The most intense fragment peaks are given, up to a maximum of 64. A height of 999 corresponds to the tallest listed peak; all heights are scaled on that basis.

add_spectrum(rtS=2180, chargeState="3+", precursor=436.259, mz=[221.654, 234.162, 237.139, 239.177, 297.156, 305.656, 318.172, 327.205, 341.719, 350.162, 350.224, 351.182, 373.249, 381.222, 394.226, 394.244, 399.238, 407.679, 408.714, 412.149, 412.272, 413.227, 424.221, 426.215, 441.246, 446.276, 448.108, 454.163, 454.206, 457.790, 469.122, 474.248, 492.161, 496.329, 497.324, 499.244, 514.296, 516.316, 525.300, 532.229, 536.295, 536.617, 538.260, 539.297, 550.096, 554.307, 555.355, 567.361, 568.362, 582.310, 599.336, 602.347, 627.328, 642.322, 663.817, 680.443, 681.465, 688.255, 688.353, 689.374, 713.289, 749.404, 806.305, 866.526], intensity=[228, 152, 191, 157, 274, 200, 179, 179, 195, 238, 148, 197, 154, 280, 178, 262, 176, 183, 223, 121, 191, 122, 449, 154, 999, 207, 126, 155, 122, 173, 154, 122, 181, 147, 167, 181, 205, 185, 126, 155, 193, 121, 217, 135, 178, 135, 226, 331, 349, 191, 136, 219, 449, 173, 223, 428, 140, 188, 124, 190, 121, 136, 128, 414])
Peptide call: (cam)-VGLNWLALVHK
Estimated confidence: 60%
Could also be: something unlisted - 40%
Precursor neutral mass: 1305.755 Da
Peak assignments:
b3	327.21
b4-NH3	424.22
b4	441.25
y4	496.33
y5	567.36
b5	627.33
y6	680.44
y7	866.53

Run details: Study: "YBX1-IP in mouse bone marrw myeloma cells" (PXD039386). The sample derives from Mus musculus. Sample details: material: bone marrow myeloma cells; treatment: immunoprecipitation with anti-YBX1 antibody; extract: YBX1 immunoprecipitate, in-gel trypsin digest. Digestion enzyme: trypsin. Instrument and fragmentation method: Q Exactive HF, CID.